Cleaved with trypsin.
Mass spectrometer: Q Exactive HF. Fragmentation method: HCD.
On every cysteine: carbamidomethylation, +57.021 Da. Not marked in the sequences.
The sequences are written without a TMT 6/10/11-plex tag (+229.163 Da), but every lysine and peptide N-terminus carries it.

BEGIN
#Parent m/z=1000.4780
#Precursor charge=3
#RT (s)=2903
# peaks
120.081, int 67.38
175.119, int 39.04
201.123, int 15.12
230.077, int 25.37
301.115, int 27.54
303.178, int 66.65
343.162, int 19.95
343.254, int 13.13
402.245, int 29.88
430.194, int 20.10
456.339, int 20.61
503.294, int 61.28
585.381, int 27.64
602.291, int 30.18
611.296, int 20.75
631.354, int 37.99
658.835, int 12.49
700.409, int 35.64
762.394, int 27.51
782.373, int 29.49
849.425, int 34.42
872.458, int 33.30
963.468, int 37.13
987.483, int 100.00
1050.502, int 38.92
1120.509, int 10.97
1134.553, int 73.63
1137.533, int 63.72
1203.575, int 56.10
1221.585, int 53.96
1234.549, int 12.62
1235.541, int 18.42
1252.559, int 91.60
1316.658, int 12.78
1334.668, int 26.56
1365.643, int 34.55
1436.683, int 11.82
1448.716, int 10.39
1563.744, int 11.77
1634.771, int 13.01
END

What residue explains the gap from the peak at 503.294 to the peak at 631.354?
Peak-to-peak difference 128.060; matches glutamine (Q), residue mass 128.059.

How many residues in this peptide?
It contains 25 residues.

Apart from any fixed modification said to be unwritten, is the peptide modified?
Negative.

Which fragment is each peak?
987.483 = b7, 1252.559 = y11, 1134.553 = b8, 120.081 = imm F, 303.178 = y2, 1137.533 = y10, 503.294 = y4, 1203.575 = b9-H2O, 1221.585 = b9, 175.119 = y1, 1050.502 = y9, 631.354 = y5, 963.468 = y8, 700.409 = b4, 1365.643 = y12, 849.425 = y7, 872.458 = b6, 402.245 = y3, 585.381 = b3, 301.115 = internal NDA, 762.394 = y6, 1334.668 = b10, 230.077 = internal ND, 456.339 = b2, 430.194 = internal SLND, 343.162 = internal LND, 1235.541 = y11-NH3, 201.123 = internal SL, 343.254 = b1, 1634.771 = b13, 1316.658 = b10-H2O, 1234.549 = y11-H2O, 1436.683 = y13, 1563.744 = b12, 1120.509 = y10-NH3, 1448.716 = b11

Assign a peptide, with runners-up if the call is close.
LLEDGDDFSLNDALDSSNSMQTVQR, 0.99

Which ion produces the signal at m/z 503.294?
m/z 503.294 is identified as y4, representing the last 4 residues (TVQR), charge 1+.